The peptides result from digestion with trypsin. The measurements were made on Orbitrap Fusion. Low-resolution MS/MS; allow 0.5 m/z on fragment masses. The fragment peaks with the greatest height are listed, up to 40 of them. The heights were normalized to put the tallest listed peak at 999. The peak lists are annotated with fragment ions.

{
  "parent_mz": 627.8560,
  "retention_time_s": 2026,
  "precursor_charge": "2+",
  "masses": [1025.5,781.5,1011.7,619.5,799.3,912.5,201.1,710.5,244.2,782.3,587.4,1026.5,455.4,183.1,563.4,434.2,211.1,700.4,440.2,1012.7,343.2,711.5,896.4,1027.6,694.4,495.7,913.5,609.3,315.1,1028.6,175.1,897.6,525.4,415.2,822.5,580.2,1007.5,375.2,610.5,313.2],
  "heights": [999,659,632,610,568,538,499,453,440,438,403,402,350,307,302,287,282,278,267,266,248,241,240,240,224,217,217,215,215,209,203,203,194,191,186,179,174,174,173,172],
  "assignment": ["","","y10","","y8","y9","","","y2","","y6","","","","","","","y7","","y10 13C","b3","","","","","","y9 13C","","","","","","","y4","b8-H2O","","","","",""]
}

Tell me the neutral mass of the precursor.
Using (m/z − 1.00728) × 2, the mass is 1253.697 Da.

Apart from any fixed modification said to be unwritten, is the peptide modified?
None.

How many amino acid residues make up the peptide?
It has 12 residues.

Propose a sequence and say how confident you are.
DKVIVLGDGNPK (0.99)